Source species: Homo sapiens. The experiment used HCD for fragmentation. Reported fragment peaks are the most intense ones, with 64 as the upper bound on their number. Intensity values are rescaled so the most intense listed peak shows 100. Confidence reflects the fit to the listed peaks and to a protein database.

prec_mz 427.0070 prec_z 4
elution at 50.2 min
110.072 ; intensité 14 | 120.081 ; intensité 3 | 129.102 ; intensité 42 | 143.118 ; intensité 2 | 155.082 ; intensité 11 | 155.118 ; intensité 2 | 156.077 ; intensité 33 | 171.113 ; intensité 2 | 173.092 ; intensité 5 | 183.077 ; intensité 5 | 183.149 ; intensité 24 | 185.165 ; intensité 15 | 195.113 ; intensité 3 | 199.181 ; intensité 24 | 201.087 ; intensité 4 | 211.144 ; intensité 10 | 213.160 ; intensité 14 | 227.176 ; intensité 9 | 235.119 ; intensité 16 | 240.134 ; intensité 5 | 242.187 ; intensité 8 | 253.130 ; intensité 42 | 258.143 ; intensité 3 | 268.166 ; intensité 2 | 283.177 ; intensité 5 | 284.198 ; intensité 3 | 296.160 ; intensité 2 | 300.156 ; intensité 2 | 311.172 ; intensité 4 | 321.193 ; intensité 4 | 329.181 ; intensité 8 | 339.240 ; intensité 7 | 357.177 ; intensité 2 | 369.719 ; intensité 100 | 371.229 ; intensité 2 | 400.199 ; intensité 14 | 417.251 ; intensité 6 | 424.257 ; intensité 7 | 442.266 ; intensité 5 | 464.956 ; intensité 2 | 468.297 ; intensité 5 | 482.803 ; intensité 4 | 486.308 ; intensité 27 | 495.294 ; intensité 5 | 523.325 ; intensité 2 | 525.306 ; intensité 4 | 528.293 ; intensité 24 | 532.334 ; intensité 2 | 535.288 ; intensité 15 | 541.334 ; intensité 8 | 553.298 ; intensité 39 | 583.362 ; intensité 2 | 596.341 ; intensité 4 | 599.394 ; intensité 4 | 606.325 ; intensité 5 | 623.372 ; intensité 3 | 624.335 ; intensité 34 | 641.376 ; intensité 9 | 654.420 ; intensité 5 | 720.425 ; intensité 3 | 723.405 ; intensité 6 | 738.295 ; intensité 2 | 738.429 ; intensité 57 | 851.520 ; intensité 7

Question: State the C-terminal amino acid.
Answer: Histidine, written H.

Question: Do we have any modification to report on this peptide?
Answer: No.

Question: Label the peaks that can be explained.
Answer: 110.072: immonium H | 120.081: immonium F | 143.118: AV-CO internal | 156.077: y1 | 171.113: AV internal | 173.092: a2 | 183.077: b2-H2O | 183.149: LP-CO internal | 185.165: VI-CO internal | 199.181: IL-CO internal | 201.087: b2 | 211.144: LP internal | 213.160: VI internal | 227.176: IL internal | 235.119: y2-H2O | 240.134: KE-H2O internal | 242.187: LK internal | 253.130: y2 | 258.143: KE internal | 284.198: AVI internal | 296.160: b3-H2O | 300.156: EAV internal | 311.172: KEA-H2O internal | 321.193: y5^2+ | 329.181: KEA internal | 339.240: PIK internal | 369.719: y6^2+ | 371.229: LKE internal | 400.199: y3 | 424.257: b4-H2O | 442.266: b4 | 482.803: y8^2+ | 486.308: PIKF internal | 528.293: y4 | 532.334: y9^2+ | 553.298: b5-H2O | 583.362: PIKFP internal | 623.372: y11-H2O^2+ | 624.335: b6-H2O | 641.376: y5 | 723.405: b7-H2O | 738.429: y6 | 851.520: y7

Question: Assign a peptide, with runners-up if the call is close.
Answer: EALKEAVILPIKFPH - 98%

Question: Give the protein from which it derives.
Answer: Vacuolar protein sorting-associated protein 4A (VPS4A, Q9UN37), residues 137 to 151 (not unique: other genes encoding it, 1).